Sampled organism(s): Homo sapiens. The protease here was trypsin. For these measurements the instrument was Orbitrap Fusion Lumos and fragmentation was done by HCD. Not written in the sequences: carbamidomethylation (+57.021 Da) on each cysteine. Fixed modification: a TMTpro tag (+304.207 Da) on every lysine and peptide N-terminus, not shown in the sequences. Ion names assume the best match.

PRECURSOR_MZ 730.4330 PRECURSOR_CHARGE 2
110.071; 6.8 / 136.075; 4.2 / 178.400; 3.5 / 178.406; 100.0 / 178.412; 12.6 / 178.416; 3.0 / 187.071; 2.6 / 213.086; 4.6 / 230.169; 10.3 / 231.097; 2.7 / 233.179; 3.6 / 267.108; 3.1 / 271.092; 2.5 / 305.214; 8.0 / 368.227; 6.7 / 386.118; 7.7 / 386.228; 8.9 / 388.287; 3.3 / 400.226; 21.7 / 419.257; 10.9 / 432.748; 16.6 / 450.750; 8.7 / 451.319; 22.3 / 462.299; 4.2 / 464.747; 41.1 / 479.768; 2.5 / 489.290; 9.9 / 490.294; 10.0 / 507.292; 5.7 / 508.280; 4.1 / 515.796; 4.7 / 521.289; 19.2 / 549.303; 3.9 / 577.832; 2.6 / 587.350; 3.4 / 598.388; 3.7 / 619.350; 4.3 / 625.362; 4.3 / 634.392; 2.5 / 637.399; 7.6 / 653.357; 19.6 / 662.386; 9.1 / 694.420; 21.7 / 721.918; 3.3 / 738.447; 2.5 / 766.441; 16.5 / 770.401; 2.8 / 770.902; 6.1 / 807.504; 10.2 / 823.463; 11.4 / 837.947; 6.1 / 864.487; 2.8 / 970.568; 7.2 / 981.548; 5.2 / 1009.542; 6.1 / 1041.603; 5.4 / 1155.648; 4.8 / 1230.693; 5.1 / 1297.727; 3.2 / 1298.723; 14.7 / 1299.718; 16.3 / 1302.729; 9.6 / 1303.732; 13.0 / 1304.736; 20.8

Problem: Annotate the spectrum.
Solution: 451.319 = y1, 694.420 = y3, 653.357 = b3, 766.441 = b4, 823.463 = b5, 419.257 = b1, 807.504 = y4, 490.294 = b2, 305.214 = tag ion, 637.399 = y2, 970.568 = y5, 1009.542 = b6, 1041.603 = y6, 981.548 = a6, 625.362 = a3, 462.299 = a2, 136.075 = Imm-Y, 721.918 = p-NH3 2+, 738.447 = a4

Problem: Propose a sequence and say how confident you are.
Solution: NAYLGWK (almost certain, 99%)

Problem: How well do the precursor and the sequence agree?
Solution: A theoretical m/z of 730.4313 puts the error at +2.3 ppm.

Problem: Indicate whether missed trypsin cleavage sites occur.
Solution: No.

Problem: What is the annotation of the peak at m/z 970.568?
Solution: The peak at m/z 970.568 is y5: the last 5 residues (YLGWK), charge 1+.

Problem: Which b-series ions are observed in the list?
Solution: b1, b2, b3, b4, b5 and b6.